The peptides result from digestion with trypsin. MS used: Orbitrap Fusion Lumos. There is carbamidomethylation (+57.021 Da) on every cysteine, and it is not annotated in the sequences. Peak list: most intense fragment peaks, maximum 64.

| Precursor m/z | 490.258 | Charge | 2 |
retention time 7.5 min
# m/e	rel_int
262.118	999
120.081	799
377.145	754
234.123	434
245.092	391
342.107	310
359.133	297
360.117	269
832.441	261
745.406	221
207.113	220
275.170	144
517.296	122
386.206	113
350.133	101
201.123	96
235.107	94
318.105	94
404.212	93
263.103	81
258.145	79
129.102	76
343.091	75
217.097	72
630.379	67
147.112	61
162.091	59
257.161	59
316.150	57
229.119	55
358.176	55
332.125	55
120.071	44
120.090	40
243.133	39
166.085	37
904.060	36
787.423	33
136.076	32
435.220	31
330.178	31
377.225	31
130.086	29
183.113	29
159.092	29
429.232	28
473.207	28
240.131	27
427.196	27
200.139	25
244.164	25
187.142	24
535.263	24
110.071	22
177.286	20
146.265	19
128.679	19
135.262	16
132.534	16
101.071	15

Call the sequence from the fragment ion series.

For the precursor at m/z 490.258 in charge state 2+, the neutral mass is 978.501 Da.

y ladder, read from the C-terminal end, beginning with water plus a proton (19.018):
y1 147.112: +128.094 = K
y2 275.170: +128.058 = Q
y3 404.212: +129.042 = E
y4 517.296: +113.084 = L/I
y5 630.379: +113.083 = L/I
y6 745.406: +115.027 = D
y7 832.441: +87.035 = S
What remains between the final y ion and the whole peptide (MH+)? 147.07 = F

The b ions, taken from the N-terminus, build up from a proton (1.007):
b2 235.107: +234.100 = a mass that would fit A + Y, or F + S, or H + P
b3 350.133: +115.026 = D

The peptide in the match is FSDIIEQK, at 978.502 Da by calculation. Telling L from I takes more than these masses.

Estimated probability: 99%
Explained peaks:
imm F: 120.081
y7: 832.441
y6: 745.406
a2: 207.113
y2: 275.170
y4: 517.296
y3-18: 386.206
b3: 350.133
b2: 235.107
y3: 404.212
y2-17: 258.145
y1-18: 129.102
b2-18: 217.097
y5: 630.379
y1: 147.112
y2-18: 257.161
internal SDI: 316.150
b3-18: 332.125
y1-17: 130.086
internal SDII: 429.232
imm Q: 101.071